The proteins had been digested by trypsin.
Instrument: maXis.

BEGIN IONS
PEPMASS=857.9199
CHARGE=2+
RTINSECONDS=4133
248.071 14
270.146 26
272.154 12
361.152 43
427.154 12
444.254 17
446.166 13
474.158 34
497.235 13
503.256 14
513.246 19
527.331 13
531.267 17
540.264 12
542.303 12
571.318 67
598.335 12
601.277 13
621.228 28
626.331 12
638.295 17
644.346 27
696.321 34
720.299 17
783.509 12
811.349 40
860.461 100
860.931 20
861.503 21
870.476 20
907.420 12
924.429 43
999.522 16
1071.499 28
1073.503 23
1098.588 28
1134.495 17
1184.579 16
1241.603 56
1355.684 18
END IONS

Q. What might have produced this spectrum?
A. SC[+57.0215]LLGLFLDGSEFEK, 0.99

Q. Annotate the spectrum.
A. 696.321 is y6; 811.349 is y7; 924.429 is y8; 1071.499 is y9; 1184.579 is y10; 1241.603 is y11; 248.071 is b2; 361.152 is b3; 531.267 is b5; 644.346 is b6; 907.420 is y8-NH3; 513.246 is b5-H2O; 626.331 is b6-H2O

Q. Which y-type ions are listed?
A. y6, y7, y8, y9, y10 and y11.

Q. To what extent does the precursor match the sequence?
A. Referenced to the computed m/z of 857.9215, the error is -1.8 ppm.

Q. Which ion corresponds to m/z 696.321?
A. That's y6 at m/z 696.321, in other words the last 6 residues (GSEFEK), charge 1+.

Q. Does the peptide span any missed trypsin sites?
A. Missed sites: 0.